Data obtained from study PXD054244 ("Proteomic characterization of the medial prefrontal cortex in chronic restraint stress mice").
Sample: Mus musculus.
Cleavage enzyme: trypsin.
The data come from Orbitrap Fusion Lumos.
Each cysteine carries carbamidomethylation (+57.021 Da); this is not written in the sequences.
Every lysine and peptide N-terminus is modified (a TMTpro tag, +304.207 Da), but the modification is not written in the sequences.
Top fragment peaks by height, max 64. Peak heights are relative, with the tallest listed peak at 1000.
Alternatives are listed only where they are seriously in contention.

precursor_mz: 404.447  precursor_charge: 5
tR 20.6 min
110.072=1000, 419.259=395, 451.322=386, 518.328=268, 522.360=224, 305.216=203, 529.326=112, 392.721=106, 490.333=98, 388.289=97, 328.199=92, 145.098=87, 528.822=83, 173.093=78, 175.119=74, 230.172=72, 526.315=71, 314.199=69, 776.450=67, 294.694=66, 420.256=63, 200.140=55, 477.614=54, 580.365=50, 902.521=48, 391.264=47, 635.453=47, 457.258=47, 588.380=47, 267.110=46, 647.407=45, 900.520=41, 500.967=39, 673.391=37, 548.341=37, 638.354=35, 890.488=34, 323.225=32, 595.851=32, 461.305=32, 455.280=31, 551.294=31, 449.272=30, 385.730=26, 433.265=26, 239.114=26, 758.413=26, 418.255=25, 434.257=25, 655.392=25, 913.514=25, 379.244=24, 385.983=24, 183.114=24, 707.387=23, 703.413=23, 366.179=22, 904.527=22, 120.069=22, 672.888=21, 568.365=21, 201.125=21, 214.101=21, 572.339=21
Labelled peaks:
- y1+, 451.322
- y2+, 588.380
- y2++, 294.694
- y3+, 703.413
- y4++, 568.365
- y4+++, 379.244
- y6+++, 455.280
- y7+++, 500.967
- b1+, 419.259
- b2+, 518.328
- b3+, 655.392
- b3++, 328.199
- b4++, 392.721
- b7+++, 477.614
- b3-NH3+, 638.354
- a1+, 391.264
- a2+, 490.333
- int. HE-CO, 239.114
- int. HE, 267.110
- int. VHE, 366.179
- int. KD, 548.341
- int. VKD, 647.407
- int. EVKD, 776.450
- immonium H, 110.072
- cleaved tag, 305.216
What it could be:
  NVHEVKDHK, 0.99
Modifications: only the fixed ones | Formula: C71[13C]21H151N19[15N]6O24 | Theoretical neutral mass: 2017.1890 Da | Bond coverage: 8 of 8 | Measured neutral mass: 2017.199 Da